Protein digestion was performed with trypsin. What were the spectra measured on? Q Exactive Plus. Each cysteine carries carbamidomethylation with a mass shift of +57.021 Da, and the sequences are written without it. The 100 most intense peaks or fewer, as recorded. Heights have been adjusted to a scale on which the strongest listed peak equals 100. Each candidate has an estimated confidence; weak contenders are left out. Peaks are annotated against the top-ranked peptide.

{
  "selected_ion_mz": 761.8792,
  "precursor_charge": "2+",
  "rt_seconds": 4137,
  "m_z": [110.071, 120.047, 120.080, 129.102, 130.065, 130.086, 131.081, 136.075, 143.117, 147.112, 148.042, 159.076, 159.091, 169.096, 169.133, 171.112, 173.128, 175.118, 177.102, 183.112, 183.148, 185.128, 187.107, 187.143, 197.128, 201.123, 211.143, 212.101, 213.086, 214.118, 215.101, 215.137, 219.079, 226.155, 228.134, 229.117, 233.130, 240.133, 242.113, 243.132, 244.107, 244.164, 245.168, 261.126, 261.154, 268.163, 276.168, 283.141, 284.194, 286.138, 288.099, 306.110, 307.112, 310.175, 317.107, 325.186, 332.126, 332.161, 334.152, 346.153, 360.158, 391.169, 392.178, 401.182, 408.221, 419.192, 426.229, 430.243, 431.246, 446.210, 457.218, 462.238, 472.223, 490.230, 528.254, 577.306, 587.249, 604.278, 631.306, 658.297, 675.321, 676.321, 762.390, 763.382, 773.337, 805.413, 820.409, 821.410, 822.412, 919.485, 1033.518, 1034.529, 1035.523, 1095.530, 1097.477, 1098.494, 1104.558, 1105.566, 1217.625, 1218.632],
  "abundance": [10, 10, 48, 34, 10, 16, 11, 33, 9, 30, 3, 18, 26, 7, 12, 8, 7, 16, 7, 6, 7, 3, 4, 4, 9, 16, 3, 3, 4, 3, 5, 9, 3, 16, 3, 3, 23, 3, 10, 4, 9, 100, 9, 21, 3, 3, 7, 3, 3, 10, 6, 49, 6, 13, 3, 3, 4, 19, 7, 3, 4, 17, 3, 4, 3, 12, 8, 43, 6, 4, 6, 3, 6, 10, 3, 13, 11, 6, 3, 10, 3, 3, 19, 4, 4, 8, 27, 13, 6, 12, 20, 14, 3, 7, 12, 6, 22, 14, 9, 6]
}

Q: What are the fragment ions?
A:
y1 147.112
y2 244.164
y3 430.243
y4 577.306
y6 820.409
y7 919.485
y8 1033.518
y9 1104.558
b2 159.076
b3 306.110
b4 419.192
b5 490.230
b6 604.278
y1-H2O 129.102
y1-NH3 130.086
y2-H2O 226.155
b3-CH4SO 242.113
b3-H2O 288.099
b4-H2O 401.182
b5-H2O 472.223
b6-NH3 587.249
a2 131.081
a5 462.238
LA internal 185.128
NV internal 214.118
AM[Oxidation] internal 219.079
M[Oxidation]L-CO internal 233.130
GW internal 244.107
M[Oxidation]L internal 261.126
AM[Oxidation]L internal 332.161
WF internal 334.152
NVGW internal 457.218
imm F 120.080
imm W 159.091
y2 isotope 245.168
b3 isotope 307.112
y3 isotope 431.246
y6 isotope 821.410
y6 2nd isotope 822.412
y8 isotope 1034.529
y8 2nd isotope 1035.523
y9 isotope 1105.566

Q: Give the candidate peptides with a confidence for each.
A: SAM[Oxidation]LANVGWFWPK - 99%